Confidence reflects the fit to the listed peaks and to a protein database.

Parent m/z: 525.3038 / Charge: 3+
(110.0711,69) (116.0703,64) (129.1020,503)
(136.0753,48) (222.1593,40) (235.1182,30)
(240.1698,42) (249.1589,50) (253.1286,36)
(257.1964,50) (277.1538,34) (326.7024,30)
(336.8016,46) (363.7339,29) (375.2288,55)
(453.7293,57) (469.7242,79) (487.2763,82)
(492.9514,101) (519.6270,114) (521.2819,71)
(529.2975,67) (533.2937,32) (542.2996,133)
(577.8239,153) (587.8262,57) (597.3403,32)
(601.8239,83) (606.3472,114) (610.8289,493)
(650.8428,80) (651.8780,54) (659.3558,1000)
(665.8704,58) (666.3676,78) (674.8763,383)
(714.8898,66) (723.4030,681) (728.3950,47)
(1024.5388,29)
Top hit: KKYLYEIARRHP (0.99)
Chemical formula: C73H116N22O17
Monoisotopic mass: 1572.8889 Da
Mass error: +0.4 ppm
Bonds covered: 7 of 11
What each peak is:
m/z 110.0711: Imm-H
m/z 116.0703: y1
m/z 129.1020: b2²⁺
m/z 136.0753: Imm-Y
m/z 235.1182: y2-H2O
m/z 240.1698: b2-NH3
m/z 249.1589: int(YL-CO)
m/z 253.1286: y2
m/z 257.1964: b2
m/z 277.1538: int(YL)
m/z 375.2288: y6²⁺
m/z 519.6270: p-NH3³⁺
m/z 521.2819: y8²⁺
m/z 577.8239: y9²⁺
m/z 650.8428: y10-NH3²⁺
m/z 659.3558: y10²⁺
m/z 714.8898: y11-NH3²⁺
m/z 723.4030: y11²⁺
m/z 1024.5388: y8-NH3

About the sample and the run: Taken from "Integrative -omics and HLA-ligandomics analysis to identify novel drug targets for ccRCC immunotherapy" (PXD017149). The biological material was derived from Homo sapiens. HLA ligandomics of clear cell renal cell carcinoma tumors, paired non-tumor kidney tissue and benign tissues was used to find tumor-exclusive HLA-presented peptides. These were intersected with ccRCC-enriched pathway genes from transcriptomics to propose immunotherapy targets. HLA class I (W6/32) and class II (Tü39, L243) peptide complexes immunoaffinity purified from tissue; peptides analysed by reversed-phase nanoLC-MS/MS on LTQ Orbitrap, five technical replicates per sample; Proteome Discoverer search, unspecific cleavage, 5% FDR. Proteolytic digestion was not part of the sample preparation. Spectra were acquired by HCD fragmentation; the instrument was LTQ Orbitrap.